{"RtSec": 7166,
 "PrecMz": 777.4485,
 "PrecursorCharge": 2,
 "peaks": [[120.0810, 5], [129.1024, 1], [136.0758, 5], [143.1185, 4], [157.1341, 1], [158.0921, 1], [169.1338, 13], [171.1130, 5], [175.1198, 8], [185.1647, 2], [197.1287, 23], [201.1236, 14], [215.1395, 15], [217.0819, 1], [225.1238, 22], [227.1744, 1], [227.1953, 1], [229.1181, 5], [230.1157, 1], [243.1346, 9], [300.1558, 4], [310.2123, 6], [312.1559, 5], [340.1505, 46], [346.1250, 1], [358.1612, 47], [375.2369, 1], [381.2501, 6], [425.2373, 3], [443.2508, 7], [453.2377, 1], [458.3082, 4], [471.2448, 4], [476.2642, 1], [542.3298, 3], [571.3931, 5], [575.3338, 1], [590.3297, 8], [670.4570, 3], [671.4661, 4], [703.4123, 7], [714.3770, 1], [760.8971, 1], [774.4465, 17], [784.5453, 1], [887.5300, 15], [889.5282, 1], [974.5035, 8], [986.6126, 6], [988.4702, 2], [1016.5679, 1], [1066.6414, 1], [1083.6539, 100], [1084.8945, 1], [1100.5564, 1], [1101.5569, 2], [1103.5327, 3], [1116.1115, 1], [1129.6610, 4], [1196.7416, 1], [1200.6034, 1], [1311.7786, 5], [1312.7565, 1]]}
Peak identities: 175.1198 y1, 375.2369 y3, 590.3297 y5, 703.4123 y6, 774.4465 y7, 887.5300 y8, 986.6126 y9, 1083.6539 y10, 542.3298 y10++, 1196.7416 y11, 1311.7786 y12, 243.1346 b2, 358.1612 b3, 471.2448 b4, 158.0921 y1-NH3, 1066.6414 y10-NH3, 225.1238 b2-H2O, 340.1505 b3-H2O, 453.2377 b4-H2O, 215.1395 a2, 443.2508 a4, 169.1338 internal PV-CO, 197.1287 internal PV, 201.1236 internal LS, 229.1181 internal LD, 310.2123 internal IPV, 381.2501 internal PVIA, 425.2373 internal DIPV
Likeliest peptide: ELDIPVIALSQLSR (very strong, 99%)
Chemical formula: C69H120N18O22 | Precursor mass error: -0.0 ppm | Share of listed intensity explained: 82% | Protein: Replicative DNA helicase (Pden_4469, A1BAI9) | Location: 382-395 | Protein's organism: Paracoccus denitrificans | Observed mass: 1552.882 Da | Residues whose order the peaks leave open: E1-L2, S10-Q11, L12-S13

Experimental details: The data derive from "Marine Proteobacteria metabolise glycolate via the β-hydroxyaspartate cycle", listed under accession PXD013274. Material from Paracoccus denitrificans PD1222 was analysed. Sample conditions: strain: PD1222; material: cells; time: mid-exponential phase; extract: SDS lysate, tryptic peptides (SP3). Digestion enzyme: trypsin. Instrument of acquisition: Q Exactive.